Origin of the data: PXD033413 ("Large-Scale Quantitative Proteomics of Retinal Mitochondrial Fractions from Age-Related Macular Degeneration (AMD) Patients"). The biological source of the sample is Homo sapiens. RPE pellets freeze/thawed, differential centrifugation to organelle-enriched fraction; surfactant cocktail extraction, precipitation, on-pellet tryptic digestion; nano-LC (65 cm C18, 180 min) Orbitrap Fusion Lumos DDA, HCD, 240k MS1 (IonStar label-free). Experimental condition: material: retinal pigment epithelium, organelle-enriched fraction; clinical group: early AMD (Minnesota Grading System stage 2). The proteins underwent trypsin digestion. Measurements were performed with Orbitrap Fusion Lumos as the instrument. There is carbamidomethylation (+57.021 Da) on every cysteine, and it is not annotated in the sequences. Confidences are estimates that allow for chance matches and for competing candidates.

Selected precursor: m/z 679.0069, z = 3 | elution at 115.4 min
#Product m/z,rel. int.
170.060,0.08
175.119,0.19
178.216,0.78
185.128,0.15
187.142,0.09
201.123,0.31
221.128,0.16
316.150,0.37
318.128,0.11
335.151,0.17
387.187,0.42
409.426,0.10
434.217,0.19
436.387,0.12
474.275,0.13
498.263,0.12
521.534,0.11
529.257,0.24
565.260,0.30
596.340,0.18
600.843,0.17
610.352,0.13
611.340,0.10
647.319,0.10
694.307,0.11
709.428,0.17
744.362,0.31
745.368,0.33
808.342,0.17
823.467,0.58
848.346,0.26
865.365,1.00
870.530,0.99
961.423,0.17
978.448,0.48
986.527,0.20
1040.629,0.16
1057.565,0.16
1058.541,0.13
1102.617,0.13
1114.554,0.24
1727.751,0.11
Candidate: VPTINAINYALGNEMVCR
Confidence: 0.98
Modifications: only the fixed ones | Monoisotopic mass: 2034.0027 Da | Mass error: -1.9 ppm | Matched intensity: 45% | Bond coverage: 12 of 17 | Protein match: RPE-retinal G protein-coupled receptor (RGR, P47804) | Protein positions: 257-274 | Neutral mass: 2033.999 Da | Residues whose order the peaks leave open: V1-A6
Peak identities: y1 175.12; internal AI 185.13; y2-NH3 318.13; y2 335.15; y3 434.22; y4 565.26; b6 596.34; internal PTINAI 610.35; y5 694.31; b7 709.43; y6 808.34; b8 823.47; y7-NH3 848.35; y7 865.37; y8-NH3 961.42; y8 978.45; b9 986.53; b10 1057.57